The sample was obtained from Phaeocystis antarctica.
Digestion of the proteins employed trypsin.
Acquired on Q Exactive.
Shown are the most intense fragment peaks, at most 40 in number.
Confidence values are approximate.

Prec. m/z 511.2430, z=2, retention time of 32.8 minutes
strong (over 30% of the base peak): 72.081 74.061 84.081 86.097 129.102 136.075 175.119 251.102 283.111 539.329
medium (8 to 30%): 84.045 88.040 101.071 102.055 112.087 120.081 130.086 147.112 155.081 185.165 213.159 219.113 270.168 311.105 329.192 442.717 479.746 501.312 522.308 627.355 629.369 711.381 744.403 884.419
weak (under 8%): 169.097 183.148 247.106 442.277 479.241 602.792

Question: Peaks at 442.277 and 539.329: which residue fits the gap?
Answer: Peak-to-peak difference 97.052; matches proline (P), residue mass 97.053.

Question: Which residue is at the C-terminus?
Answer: R, arginine.

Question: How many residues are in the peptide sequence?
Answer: The peptide is 9 residues long.

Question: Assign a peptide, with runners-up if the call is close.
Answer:
1. M[Oxidation]YGDPLGPR, 99%

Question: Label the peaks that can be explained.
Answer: 86.097 Imm-L/I | 88.040 Imm-D | 112.087 Imm-R-NH3 | 136.075 Imm-Y | 155.081 internal-GP | 175.119 y1 | 247.106 b2-CH4SO | 270.168 y5++ | 283.111 a2 | 311.105 b2 | 329.192 y3 | 442.277 y4 | 479.241 precursor-CH4SO++ | 479.746 precursor-CH4SO++ 13C | 522.308 y5-NH3 | 539.329 y5 | 711.381 y7

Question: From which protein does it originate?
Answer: Translocon-associated protein subunit alpha (PANT1444_LOCUS7223, A0A7S0EDI2), residues 114 to 122; it is shared, with other genes numbering 1.

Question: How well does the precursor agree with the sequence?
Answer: A theoretical m/z of 511.2422 puts the error at +1.5 ppm.

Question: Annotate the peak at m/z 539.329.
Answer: m/z 539.329: y5, the last 5 residues (PLGPR), charge 1+.

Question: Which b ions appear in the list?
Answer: b2.